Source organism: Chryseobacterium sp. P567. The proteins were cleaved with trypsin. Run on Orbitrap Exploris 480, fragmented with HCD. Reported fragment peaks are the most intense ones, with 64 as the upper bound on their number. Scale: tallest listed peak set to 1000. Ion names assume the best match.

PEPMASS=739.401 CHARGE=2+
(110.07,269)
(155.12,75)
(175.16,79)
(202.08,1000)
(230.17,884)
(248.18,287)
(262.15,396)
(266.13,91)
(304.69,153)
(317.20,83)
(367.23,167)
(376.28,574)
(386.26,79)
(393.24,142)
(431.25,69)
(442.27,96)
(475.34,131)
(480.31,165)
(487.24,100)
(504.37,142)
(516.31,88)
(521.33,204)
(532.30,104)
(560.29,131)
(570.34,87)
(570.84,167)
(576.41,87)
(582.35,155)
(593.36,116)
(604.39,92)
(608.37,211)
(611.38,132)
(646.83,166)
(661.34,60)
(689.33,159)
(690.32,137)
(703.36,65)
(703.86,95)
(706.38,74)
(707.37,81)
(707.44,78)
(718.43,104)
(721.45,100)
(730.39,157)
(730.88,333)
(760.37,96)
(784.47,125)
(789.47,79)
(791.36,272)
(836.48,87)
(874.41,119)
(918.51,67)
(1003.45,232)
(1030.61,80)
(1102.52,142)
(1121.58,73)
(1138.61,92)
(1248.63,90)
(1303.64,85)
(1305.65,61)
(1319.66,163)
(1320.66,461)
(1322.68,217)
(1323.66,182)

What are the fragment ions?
{"376.28": "y1", "475.34": "y2", "604.39": "y3", "718.43": "y4", "789.47": "y5", "918.51": "y6", "317.20": "b1", "431.25": "b2", "560.29": "b3", "689.33": "b4", "760.37": "b5", "874.41": "b6", "1003.45": "b7", "1102.52": "b8", "532.30": "a3", "661.34": "a4", "730.39": "precursor-H2O++", "730.88": "precursor-NH3++", "230.17": "whole tag"}

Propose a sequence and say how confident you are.
[+229.1629]-SNEEANEVK[+229.1629]
Conf.: high
Close rivals: none

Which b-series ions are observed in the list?
b1, b2, b3, b4, b5, b6, b7 and b8.

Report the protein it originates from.
SPOR domain-containing protein (EG352_15740, A0A1Z3W6K3, Chryseobacterium indologenes), residues 115 to 123 (shared; other genes: 4).